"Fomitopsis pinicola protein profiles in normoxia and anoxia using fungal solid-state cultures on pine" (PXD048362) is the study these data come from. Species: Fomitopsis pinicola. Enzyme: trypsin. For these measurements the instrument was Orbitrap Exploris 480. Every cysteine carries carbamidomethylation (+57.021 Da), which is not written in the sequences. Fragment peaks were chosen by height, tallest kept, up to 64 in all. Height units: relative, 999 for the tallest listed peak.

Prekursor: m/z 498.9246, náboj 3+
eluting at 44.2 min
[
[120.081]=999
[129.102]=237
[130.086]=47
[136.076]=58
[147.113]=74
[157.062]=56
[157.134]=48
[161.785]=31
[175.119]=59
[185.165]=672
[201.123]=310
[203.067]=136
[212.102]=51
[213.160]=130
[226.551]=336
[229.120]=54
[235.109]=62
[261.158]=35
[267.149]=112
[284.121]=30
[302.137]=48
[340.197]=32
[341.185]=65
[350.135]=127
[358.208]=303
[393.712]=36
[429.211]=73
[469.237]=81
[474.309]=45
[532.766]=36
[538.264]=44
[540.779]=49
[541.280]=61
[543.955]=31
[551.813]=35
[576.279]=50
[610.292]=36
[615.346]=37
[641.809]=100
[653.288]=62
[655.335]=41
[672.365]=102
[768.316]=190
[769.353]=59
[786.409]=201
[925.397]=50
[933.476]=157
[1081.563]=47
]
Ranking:
#1 LVSDFFNGKEPNK - 0.99
Modified residues: none; Elemental formula: C68H103N17O21; Calculated monoisotopic mass: 1493.7514 Da; Precursor mass error: +0.4 ppm; Share of listed intensity explained: 68%; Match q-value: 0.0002; Neutral mass: 1493.752 Da; Residues the ladder does not order: L1-V2, S3-D4, K9-E10
Annotated peaks: [(120.081, "Imm-F"), (185.165, "a_2"), (358.208, "y_3"), (129.102, "y_1-H2O"), (786.409, "y_7"), (933.476, "y_8"), (203.067, "internal SD"), (213.160, "b_2"), (350.135, "internal SDF"), (672.365, "y_6"), (641.809, "y_11++"), (469.237, "y_4-H2O"), (147.113, "y_1"), (429.211, "internal NGKE"), (341.185, "y_3-NH3"), (541.280, "y_9++ M+1"), (212.102, "internal PN"), (540.779, "y_9++"), (302.137, "internal VSD"), (130.086, "y_1-NH3"), (655.335, "y_6-NH3"), (615.346, "y_5"), (393.712, "y_7++"), (261.158, "y_2"), (340.197, "y_3-H2O")]